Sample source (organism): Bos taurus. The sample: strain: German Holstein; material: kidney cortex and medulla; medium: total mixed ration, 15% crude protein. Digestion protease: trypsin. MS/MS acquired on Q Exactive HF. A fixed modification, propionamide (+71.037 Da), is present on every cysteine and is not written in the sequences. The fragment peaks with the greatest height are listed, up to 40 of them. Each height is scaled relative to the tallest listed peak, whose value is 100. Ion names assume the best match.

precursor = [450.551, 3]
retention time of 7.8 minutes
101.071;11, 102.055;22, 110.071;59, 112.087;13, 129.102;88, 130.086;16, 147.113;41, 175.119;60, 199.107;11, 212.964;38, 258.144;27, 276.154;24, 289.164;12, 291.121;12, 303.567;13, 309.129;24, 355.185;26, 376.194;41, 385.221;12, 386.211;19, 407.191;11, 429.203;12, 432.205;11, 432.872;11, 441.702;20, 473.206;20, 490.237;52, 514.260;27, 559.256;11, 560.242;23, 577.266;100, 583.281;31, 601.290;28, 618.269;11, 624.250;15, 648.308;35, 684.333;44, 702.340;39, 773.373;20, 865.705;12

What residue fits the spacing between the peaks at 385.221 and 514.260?
Peak-to-peak difference 129.039; matches glutamate (E), residue mass 129.043.

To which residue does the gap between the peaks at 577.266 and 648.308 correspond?
Observed 71.042, residue mass 71.037, matched to alanine (A).

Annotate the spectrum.
175.119 y_1 +R | 289.164 y_2 +N | 376.194 y_3 +S | 490.237 y_4 +N | 577.266 y_5 +S | 648.308 y_6 +A | 385.221 b_3 +VRE | 514.260 b_4 +E | 601.290 b_5 +S | 702.340 b_6 +T | 773.373 b_7 +A | 473.206 y_4-NH3 | 559.256 y_5-H2O | 560.242 y_5-NH3 | 583.281 b_5-H2O | 684.333 b_6-H2O | 102.055 immonium E | 112.087 immonium R-NH3

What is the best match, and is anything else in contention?
VREESTASNSNR
Assignment confidence: very strong
Lower-ranked matches: nothing close

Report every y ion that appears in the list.
y1, y2, y3, y4, y5 and y6.